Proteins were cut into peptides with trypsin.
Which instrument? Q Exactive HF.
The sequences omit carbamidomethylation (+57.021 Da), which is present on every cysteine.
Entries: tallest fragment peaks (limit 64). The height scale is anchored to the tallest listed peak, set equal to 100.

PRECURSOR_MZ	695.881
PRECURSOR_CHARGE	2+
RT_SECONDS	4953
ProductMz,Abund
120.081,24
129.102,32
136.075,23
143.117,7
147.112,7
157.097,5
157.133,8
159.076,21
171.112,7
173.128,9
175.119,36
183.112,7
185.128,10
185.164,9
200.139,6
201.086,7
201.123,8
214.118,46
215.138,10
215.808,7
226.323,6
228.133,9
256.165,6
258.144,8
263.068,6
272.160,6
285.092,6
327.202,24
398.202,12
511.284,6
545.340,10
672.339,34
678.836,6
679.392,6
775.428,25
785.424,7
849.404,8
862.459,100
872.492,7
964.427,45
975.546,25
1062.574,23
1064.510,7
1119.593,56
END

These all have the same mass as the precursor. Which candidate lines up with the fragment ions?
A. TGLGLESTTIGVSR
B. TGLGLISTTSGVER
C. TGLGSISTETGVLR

Best fit: C

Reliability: firm
Explained peaks: 175.12 y(1), 545.34 y(5), 775.43 y(7), 862.46 y(8), 975.55 y(9), 1062.57 y(10), 1119.59 y(11), 159.08 b(2), 272.16 b(3), 398.20 b(5)-18, 511.28 b(6)-18, 129.10 int(GV-28), 143.12 int(GL-28), 157.10 int(GV), 171.11 int(GL), 173.13 int(SI-28), 183.11 int(SI-18), 201.12 int(SI), 228.13 int(GLG), 258.14 int(LGS)